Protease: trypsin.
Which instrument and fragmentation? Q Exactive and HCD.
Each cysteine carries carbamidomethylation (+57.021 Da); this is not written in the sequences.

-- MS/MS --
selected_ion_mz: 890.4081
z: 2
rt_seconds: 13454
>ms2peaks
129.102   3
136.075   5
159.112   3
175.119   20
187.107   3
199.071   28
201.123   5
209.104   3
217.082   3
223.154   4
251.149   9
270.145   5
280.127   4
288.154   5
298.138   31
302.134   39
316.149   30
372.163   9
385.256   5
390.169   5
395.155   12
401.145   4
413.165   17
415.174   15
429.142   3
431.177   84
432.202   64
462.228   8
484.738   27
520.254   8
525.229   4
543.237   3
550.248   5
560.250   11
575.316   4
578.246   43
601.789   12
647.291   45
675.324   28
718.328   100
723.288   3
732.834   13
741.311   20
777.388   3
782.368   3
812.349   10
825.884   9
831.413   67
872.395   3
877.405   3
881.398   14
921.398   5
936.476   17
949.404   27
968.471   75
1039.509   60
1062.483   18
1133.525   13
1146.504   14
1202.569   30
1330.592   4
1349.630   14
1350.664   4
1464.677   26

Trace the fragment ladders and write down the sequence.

The neutral mass calculated from the precursor m/z 890.4081 and charge 2+ is 1778.802 Da.

Starting from water plus a proton (19.018), the y series reads from the C-terminus:
y1 175.119: +156.101 = R
y3 432.202: +257.083 = possibly C(+57.02) + P, or E + Q
y5 647.291: +215.089 = possibly N + T, or Q + S
y6 718.328: +71.037 = A
y7 831.413: +113.085 = L/I
y8 968.471: +137.058 = H
y9 1039.509: +71.038 = A
y10 1202.569: +163.060 = Y
y11 1349.630: +147.061 = F
Difference between MH+ and the last y ion: 430.18 = a gap, left open

b series, read from the N-terminus, starting from a proton (1.007):
b2 217.082: +216.075 = possibly D + T, or E + S
b3 316.149: +99.067 = V
b4 431.177: +115.028 = D
b5 578.246: +147.069 = F
b6 741.311: +163.065 = Y
b7 812.349: +71.038 = A
b8 949.404: +137.055 = H
b9 1062.483: +113.079 = L/I
b10 1133.525: +71.042 = A

Partial sequence: [gap 216.075]VDFYAHLA[gap 215.089][gap 257.083]R. L = Leu or Ile.

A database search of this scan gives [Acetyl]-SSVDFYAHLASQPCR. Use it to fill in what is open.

- [Acetyl]-SS: calculated 216.075, observed 216.075
- SQ: calculated 215.091, observed 215.089
- PC[Carbamidomethyl]: calculated 257.083, observed 257.083
Its calculated mass is 1778.805 Da, and the precursor gives 1778.802.

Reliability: very high, 99%
Matched peaks: {"175.119": "y1", "432.202": "y3", "647.291": "y5", "718.328": "y6", "831.413": "y7", "968.471": "y8", "484.738": "y8++", "1039.509": "y9", "520.254": "y9++", "1202.569": "y10", "601.789": "y10++", "1349.630": "y11", "675.324": "y11++", "1464.677": "y12", "732.834": "y12++", "782.368": "y13++", "825.884": "y14++", "217.082": "b2", "316.149": "b3", "431.177": "b4", "578.246": "b5", "741.311": "b6", "812.349": "b7", "949.404": "b8", "1062.483": "b9", "1133.525": "b10", "415.174": "y3-NH3", "543.237": "y4-NH3", "199.071": "b2-H2O", "298.138": "b3-H2O", "413.165": "b4-H2O", "723.288": "b6-H2O", "1330.592": "b12-H2O", "288.154": "a3", "550.248": "a5", "881.398": "p-H2O++", "159.112": "int(SV-CO)", "187.107": "int(SV)", "209.104": "int(AH)", "223.154": "int(HL-CO)", "251.149": "int(HL)", "302.134": "int(SVD)", "372.163": "int(YAH)", "136.075": "imm(Y)"}